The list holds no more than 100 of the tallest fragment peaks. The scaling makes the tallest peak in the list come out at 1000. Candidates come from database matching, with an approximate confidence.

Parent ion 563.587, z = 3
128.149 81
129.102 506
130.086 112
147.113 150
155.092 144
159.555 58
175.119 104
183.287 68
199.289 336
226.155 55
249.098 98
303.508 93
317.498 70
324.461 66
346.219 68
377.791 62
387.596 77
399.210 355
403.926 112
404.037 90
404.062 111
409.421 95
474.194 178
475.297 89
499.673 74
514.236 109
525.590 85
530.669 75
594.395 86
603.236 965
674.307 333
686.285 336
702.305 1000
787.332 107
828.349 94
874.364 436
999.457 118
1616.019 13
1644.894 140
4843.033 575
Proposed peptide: RSDDEVISTGDDHSR
How sure: 0.99
Runners-up: none close
Molecular formula: C65H105N23O30 | Calculated mass: 1687.7398 Da | Share of listed intensity explained: 51% | Backbone bonds with an ion: 9 of 14 | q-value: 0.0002 | Observed mass: 1687.739 Da
What each peak is: 702.305 -> b6 | 603.236 -> b5 | 874.364 -> y8 | 399.210 -> y3 | 686.285 -> y6 | 674.307 -> a6 | 474.194 -> b4 | 514.236 -> y4 | 787.332 -> y7 | 175.119 -> y1

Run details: Organism of origin: Schistosoma mansoni. Conditions of this sample: material: esophageal fragment; time: adult, 45 days after mouse infection. Proteolysis: trypsin.